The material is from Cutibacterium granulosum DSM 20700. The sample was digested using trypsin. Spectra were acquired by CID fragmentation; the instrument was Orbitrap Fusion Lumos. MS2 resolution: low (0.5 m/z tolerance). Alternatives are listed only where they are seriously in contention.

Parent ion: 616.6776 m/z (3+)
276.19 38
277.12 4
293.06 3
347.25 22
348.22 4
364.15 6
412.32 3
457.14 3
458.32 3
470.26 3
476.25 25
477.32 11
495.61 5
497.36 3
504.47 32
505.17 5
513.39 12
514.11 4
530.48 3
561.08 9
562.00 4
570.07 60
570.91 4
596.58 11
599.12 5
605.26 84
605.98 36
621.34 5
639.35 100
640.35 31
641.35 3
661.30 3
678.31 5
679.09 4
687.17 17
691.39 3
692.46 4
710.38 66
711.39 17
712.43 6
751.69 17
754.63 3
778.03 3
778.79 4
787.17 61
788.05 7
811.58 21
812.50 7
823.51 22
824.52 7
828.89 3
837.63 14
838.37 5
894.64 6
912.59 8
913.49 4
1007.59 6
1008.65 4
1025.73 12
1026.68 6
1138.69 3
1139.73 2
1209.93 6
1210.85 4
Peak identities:
* 276.19 = y2
* 347.25 = y3
* 476.25 = y4
* 639.35 = y5
* 710.38 = y6
* 823.51 = y7
* 412.32 = y7++
* 754.63 = y13++
* 470.26 = b4
* 811.58 = b7
* 912.59 = b8
* 1025.73 = b9
* 513.39 = b9++
* 1138.69 = b10
* 570.07 = b10++
* 605.26 = b11++
* 687.17 = b12++
* 751.69 = b13++
* 787.17 = b14++
* 837.63 = b15++
* 621.34 = y5-H2O
* 692.46 = y6-H2O
* 1007.59 = b9-H2O
* 504.47 = b9-H2O++
* 561.08 = b10-H2O++
* 596.58 = b11-H2O++
* 477.32 = y4 isotope
* 640.35 = y5 isotope
* 711.39 = y6 isotope
* 812.50 = b7 isotope
* 824.52 = y7 isotope
* 913.49 = b8 isotope
* 1026.68 = b9 isotope
* 1139.73 = b10 isotope
Putative peptide: QLVEELVTLLAYEATR [99%]
Precursor mass error: +3.8 ppm; Share of listed intensity explained: 83%; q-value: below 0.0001; Measured neutral mass: 1847.011 Da; Residues the ladder does not order: Q1-V3, E5-V7